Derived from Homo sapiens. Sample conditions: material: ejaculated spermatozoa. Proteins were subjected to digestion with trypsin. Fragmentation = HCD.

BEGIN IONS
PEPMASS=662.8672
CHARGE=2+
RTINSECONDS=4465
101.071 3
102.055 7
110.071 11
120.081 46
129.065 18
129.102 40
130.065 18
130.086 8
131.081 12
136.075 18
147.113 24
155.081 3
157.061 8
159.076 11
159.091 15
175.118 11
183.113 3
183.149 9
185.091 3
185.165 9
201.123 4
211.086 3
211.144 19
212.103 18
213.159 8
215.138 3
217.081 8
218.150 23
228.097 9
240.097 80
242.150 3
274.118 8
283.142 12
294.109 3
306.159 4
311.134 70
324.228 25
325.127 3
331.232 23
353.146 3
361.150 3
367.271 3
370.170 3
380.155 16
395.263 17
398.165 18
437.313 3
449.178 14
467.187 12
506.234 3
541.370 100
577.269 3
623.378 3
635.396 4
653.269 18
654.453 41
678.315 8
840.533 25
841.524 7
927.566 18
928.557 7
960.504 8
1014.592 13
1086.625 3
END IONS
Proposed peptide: (-17.03)-QQASSWLPLLAK
P(correct): 99%
Alternative assignments: none close
Molecular formula: C62H97N15O17; Error: +0.9 ppm; Share of listed intensity explained: 72%; Cleavages seen: 9 of 11; From protein: Secreted frizzled-related protein 5 (SFRP5, Q5T4F7); Taxon: Homo sapiens; Order not shown by the fragments: Q1-Q2, P8-L9
Identified fragments: 101.071 [imm(Q)]; 129.102 [y1-H2O+]; 130.086 [y1-NH3+]; 131.081 [internal AS-CO]; 147.113 [y1+]; 159.076 [internal AS]; 159.091 [imm(W)]; 183.149 [internal LP-CO]; 201.123 [y2-NH3+]; 211.144 [internal LP]; 212.103 [a2+]; 218.150 [y2+]; 240.097 [b2+]; 274.118 [internal SW]; 283.142 [a3+]; 294.109 [b3-NH3+]; 311.134 [b3+]; 324.228 [internal LPL]; 331.232 [y3+]; 361.150 [internal SSW]; 370.170 [a4+]; 380.155 [b4-H2O+]; 395.263 [internal PLLA]; 398.165 [b4+]; 437.313 [internal LPLL]; 467.187 [b5-H2O+]; 541.370 [y5+]; 653.269 [b6-H2O+]; 654.453 [y6+]; 840.533 [y7+]; 927.566 [y8+]; 1014.592 [y9+]